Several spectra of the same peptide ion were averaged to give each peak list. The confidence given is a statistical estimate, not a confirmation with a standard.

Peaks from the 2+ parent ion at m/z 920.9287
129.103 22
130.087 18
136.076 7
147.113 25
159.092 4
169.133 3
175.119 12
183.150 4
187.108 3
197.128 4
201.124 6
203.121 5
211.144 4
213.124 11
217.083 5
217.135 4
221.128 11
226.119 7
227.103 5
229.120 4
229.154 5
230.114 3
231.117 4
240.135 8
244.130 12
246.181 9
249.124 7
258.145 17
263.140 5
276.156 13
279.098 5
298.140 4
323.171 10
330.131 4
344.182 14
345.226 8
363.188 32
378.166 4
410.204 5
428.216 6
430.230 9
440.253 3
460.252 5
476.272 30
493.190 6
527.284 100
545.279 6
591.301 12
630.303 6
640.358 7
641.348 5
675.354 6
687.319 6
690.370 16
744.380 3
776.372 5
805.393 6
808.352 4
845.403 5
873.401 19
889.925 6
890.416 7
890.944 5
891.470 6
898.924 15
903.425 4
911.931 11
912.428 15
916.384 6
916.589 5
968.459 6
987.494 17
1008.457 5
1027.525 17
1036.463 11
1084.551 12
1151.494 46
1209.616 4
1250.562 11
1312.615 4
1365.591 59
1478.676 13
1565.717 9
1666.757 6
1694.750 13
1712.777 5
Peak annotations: y1 +K 147.11, y2 +E 276.16, y3 +S 363.19, y4 +L 476.27, y5 +D 591.30, y6 +V 690.37, y7 +D 805.39, y8 +Y 968.46, y11 +TGW 1312.62, b5 630.30, b6 +G 687.32, b7 +W 873.40, b8 +Y 1036.46, b9 +D 1151.49, b10 +V 1250.56, b11 +D 1365.59, b12 +L 1478.68, b13 +S 1565.72, b14 +E 1694.75, y1-H2O 129.10, y1-NH3 130.09, y2-H2O 258.15, a7 845.40, a8 1008.46, a14 1666.76, precursor-H2O^2 911.93, internal LS 201.12, internal SE 217.08, internal FT-CO 221.13, internal DL 229.12, internal FT-H2O 231.12, internal FT 249.12, internal YD 279.10, internal DVD 330.13, internal YDV 378.17, internal YDVD 493.19, imm. Y 136.08, imm. W 159.09, precursor-H2O^2 13C 912.43
Candidate sequences:
1. E[Glu->pyro-Glu]NRFTGWYDVDLSEK, 99%
Chemical formula: C83H117N21O27 | Bonds covered: 11 of 14 | Taxon: Escherichia coli | Residues whose order the peaks leave open: E1-F4

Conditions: The sample material stems from Escherichia coli. The fragments were produced by HCD.